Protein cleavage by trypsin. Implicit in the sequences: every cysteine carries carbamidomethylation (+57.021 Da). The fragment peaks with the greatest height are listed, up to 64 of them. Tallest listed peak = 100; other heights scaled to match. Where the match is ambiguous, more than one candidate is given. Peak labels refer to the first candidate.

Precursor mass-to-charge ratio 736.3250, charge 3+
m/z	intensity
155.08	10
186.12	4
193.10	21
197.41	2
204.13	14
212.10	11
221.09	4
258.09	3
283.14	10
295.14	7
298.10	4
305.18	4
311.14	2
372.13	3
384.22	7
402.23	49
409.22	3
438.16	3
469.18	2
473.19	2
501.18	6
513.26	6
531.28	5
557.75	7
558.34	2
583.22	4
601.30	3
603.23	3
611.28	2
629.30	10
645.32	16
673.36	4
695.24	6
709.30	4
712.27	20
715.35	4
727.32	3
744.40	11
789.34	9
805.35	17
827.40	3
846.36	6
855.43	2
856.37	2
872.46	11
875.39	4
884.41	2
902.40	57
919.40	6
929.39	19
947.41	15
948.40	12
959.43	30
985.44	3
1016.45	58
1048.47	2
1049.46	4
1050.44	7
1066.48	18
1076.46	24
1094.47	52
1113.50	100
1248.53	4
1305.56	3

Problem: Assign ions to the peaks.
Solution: {"204.13": "y2", "305.18": "y3", "402.23": "y4", "531.28": "y5", "645.32": "y6", "805.35": "y7", "902.40": "y8", "959.43": "y9", "1016.45": "y10", "1113.50": "y11", "221.09": "b2", "629.30": "b6", "789.34": "b7", "846.36": "b8", "947.41": "b9", "1094.47": "b10", "1248.53": "b12", "1305.56": "b13", "186.12": "y2-H2O", "384.22": "y4-H2O", "513.26": "y5-H2O", "985.44": "y19-NH3^2+", "1066.48": "y20-H2O^2+", "611.28": "b6-H2O", "929.39": "b9-H2O", "1076.46": "b10-H2O", "193.10": "a2", "212.10": "internal-PGG", "258.09": "internal-PC", "298.10": "internal-HC", "372.13": "internal-PCN", "409.22": "internal-GTLH", "501.18": "internal-PCNE", "583.22": "internal-PGGPCN"}

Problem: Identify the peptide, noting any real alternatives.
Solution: GYGTLHCGTFPGGPCNEPTGK, probability 0.99

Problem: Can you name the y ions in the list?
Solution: y2, y3, y4, y5, y6, y7, y8, y9, y10 and y11.